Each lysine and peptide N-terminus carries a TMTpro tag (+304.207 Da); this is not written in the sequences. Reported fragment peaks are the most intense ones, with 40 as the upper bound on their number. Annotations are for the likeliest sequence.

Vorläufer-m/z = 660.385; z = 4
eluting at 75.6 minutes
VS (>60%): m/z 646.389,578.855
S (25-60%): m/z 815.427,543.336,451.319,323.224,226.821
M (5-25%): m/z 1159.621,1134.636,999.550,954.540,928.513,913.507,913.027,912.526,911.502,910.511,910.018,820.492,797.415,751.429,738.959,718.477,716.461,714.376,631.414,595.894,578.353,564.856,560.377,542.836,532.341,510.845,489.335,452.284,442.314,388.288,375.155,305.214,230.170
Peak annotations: 451.319 [y1], 442.314 [y2++], 510.845 [y3++], 560.377 [y4++], 595.894 [y5++], 631.414 [y6++], 738.959 [y8++], 820.492 [y9++], 452.284 [b1], 714.376 [b3], 815.427 [b4], 928.513 [b5], 999.550 [b6], 797.415 [b4-H2O], 910.511 [b5-H2O], 305.214 [cleaved tag]
Proposed peptides:
1) FFDTLAYSQAAVHKK [confident, 99%]
PTMs: only the fixed ones
Theoretical neutral mass: 2637.5100 Da
Bond coverage: 12 of 14
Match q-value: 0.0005
Protein match: Hemerythrin-like domain-containing protein (Bd3532, Q6MHK9)
Location: 68-82
Organism: Bdellovibrio bacteriovorus
Measured neutral mass: 2637.511 Da

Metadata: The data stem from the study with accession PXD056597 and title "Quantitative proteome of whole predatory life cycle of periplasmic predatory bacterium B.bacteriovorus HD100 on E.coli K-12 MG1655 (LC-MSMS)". The sample was obtained from Bdellovibrio bacteriovorus HD100. The sample: strain: HD100 and K-12 MG1655; material: cell pellet; genotype: wild type; medium: Ca/HEPES buffer. Peptides were produced with trypsin as the protease. Instrument used: Orbitrap Fusion Lumos.